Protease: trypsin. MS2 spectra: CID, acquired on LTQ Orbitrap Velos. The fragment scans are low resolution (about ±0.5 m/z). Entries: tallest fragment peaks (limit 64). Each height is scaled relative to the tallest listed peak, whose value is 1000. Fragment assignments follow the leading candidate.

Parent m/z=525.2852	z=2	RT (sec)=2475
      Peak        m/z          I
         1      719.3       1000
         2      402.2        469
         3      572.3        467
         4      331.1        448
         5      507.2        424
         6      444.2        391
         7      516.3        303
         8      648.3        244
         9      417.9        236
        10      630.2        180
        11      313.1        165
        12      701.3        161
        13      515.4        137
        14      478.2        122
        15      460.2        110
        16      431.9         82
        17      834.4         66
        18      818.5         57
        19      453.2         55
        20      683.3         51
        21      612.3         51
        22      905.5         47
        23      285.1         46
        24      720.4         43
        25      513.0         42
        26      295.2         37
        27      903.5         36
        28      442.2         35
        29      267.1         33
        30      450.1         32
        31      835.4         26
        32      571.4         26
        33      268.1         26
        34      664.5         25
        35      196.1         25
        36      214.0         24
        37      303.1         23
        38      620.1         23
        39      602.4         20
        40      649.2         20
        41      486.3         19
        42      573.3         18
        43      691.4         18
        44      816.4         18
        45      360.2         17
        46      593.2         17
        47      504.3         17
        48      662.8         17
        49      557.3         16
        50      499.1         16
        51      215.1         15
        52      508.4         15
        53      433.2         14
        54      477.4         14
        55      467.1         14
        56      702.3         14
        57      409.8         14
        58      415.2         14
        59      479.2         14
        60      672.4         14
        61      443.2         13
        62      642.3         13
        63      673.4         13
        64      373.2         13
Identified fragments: 214.0 b3-H2O, 303.1 a4, 313.1 b4-H2O, 331.1 y3 or b4, 402.2 y4, 444.2 y9-H2O^2+, 450.1 a5, 453.2 y9^2+, 460.2 b5-H2O, 478.2 b5, 479.2 b5 isotope, 516.3 precursor-H2O^2+, 572.3 y6, 573.3 y6 isotope, 630.2 b7-H2O, 648.3 b7, 649.2 b7 isotope, 701.3 b8-H2O, 719.3 y7, 720.4 y7 isotope, 818.5 y8, 903.5 b10, 905.5 y9
Plausible peptides: {"GSSVFGLAPSK": "99%"}
Modifications: none | Calculated monoisotopic mass: 1048.5553 Da | Precursor error: +0.5 ppm | Matched intensity: 72% | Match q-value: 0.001 | Observed mass: 1048.556 Da